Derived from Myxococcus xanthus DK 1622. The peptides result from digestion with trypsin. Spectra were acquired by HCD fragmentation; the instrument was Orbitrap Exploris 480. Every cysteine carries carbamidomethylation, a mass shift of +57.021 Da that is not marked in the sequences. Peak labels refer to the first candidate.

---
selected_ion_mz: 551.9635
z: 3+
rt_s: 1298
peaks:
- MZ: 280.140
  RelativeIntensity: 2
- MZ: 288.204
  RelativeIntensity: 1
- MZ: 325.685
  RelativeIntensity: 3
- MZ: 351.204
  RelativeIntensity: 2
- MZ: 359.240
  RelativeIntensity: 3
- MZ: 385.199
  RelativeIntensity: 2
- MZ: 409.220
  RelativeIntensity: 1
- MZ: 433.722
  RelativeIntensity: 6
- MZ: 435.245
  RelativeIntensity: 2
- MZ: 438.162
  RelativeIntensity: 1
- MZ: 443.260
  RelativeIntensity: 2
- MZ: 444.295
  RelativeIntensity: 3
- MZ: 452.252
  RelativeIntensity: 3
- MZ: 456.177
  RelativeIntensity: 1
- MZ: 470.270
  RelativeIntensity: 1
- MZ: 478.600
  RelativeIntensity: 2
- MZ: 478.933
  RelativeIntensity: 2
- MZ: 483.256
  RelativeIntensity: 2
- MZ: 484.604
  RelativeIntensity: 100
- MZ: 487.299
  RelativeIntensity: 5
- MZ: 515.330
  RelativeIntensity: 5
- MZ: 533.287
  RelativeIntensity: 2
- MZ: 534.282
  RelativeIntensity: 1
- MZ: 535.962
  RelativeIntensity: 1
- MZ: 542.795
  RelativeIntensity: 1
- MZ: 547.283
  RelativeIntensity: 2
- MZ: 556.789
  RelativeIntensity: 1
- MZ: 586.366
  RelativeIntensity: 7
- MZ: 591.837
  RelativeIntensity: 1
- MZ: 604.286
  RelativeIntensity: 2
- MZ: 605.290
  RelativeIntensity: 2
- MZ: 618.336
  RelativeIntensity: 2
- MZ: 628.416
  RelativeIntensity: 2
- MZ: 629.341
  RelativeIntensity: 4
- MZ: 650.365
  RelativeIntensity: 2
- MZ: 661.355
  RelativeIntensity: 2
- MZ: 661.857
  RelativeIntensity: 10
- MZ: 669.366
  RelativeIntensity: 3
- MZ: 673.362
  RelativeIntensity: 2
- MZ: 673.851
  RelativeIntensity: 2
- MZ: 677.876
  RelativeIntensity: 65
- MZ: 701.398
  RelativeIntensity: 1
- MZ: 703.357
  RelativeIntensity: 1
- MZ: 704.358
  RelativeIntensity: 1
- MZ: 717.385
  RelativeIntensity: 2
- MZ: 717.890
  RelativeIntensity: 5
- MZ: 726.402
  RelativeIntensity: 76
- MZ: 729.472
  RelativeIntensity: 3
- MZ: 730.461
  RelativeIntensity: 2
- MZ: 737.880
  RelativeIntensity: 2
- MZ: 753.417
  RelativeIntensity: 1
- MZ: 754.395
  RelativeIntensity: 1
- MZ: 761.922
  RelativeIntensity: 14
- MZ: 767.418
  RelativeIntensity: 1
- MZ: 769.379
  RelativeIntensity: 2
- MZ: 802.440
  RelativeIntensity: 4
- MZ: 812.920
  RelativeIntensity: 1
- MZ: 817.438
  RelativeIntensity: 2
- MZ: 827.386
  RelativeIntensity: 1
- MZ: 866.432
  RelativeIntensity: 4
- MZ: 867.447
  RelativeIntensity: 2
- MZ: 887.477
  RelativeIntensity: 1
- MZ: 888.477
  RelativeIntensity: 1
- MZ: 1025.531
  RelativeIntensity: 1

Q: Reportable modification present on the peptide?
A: Negative.

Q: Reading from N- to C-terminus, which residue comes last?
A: Arginine, symbol R.

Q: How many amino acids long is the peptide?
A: 15 residues in total.

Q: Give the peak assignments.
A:
| m/z | ion |
|---|---|
| 288.204 | y2 |
| 351.204 | y6²⁺ |
| 359.240 | y3 |
| 452.252 | y12³⁺ |
| 470.270 | y4-NH3 |
| 484.604 | y13³⁺ |
| 487.299 | y4 |
| 586.366 | y5 |
| 629.341 | y11²⁺ |
| 650.365 | int PPLRAD |
| 669.366 | y12-NH3²⁺ |
| 677.876 | y12²⁺ |
| 701.398 | y6 |
| 717.890 | y13-NH3²⁺ |
| 726.402 | y13²⁺ |
| 753.417 | y14-NH3²⁺ |
| 761.922 | y14²⁺ |
| 802.440 | y7 |

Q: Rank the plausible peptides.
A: MAPPLRADTDVQALR [confident, 99%]